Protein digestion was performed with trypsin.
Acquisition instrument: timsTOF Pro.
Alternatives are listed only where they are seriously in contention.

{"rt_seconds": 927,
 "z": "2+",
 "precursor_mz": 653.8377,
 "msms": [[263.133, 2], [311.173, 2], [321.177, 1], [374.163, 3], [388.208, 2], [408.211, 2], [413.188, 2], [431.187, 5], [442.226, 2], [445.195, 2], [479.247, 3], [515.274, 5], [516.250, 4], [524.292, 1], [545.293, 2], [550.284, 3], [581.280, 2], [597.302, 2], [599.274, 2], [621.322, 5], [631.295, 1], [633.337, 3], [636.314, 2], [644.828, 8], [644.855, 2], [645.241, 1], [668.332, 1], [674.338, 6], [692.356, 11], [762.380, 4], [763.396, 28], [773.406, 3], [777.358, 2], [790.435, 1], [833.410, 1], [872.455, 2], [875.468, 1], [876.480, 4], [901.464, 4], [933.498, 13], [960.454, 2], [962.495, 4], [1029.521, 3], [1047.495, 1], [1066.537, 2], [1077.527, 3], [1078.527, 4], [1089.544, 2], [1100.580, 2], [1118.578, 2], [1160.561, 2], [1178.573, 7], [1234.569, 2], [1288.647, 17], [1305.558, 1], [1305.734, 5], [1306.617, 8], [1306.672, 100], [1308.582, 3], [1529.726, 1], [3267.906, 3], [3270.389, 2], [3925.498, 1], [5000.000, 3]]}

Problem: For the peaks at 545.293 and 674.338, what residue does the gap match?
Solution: Delta = 129.045; match: glutamate (E) (residue mass 129.043).

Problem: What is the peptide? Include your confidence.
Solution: {"KTDSIEVQQMK": 0.99}

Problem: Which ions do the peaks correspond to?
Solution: 442.226 -> b8-H2O^2+, 545.293 -> b5, 581.280 -> y10-NH3^2+, 633.337 -> y5, 644.828 -> prec-H2O^2+, 674.338 -> b6, 762.380 -> y6, 773.406 -> b7, 875.468 -> y7, 901.464 -> b8, 962.495 -> y8, 1029.521 -> b9, 1077.527 -> y9, 1078.527 -> y9 isotope, 1160.561 -> b10, 1178.573 -> y10, 1306.672 -> prec